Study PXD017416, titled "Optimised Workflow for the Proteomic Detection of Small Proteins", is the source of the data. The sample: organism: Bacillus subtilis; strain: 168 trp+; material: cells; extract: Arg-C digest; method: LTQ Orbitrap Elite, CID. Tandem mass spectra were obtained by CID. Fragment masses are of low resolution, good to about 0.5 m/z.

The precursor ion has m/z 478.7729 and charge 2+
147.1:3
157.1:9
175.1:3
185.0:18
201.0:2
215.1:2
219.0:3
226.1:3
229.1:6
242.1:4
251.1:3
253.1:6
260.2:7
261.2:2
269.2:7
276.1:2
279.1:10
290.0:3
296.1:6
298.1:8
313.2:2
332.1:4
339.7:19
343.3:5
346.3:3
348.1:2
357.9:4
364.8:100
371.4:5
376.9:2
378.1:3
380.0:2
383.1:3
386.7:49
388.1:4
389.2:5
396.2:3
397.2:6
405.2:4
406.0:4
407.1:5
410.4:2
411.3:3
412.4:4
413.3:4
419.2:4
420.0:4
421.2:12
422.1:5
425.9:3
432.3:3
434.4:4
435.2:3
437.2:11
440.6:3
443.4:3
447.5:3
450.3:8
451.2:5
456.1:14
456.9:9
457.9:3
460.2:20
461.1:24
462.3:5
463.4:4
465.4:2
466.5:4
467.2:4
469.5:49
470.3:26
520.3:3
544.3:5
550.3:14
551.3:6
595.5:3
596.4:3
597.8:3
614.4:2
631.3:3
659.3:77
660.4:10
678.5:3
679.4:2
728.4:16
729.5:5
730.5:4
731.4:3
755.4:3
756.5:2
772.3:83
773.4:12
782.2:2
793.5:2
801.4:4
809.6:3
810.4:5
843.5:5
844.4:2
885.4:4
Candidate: LAIN[Deamidated]SNPVK (very high, 99%)
Modified residues: deamidation on N4; Elemental formula: C42H73N11O14; Theoretical neutral mass: 955.5338 Da; Mass error: -2.7 ppm; Matched intensity: 36%; Bond coverage: 3 of 8; Observed mass: 955.531 Da
Identified fragments: 147.1 is y1; 157.1 is a2; 185.0 is b2; 298.1 is b3; 386.7 is y7 2+; 469.5 is precursor-H2O 2+; 659.3 is y6; 660.4 is y6 isotope; 772.3 is y7; 773.4 is y7 isotope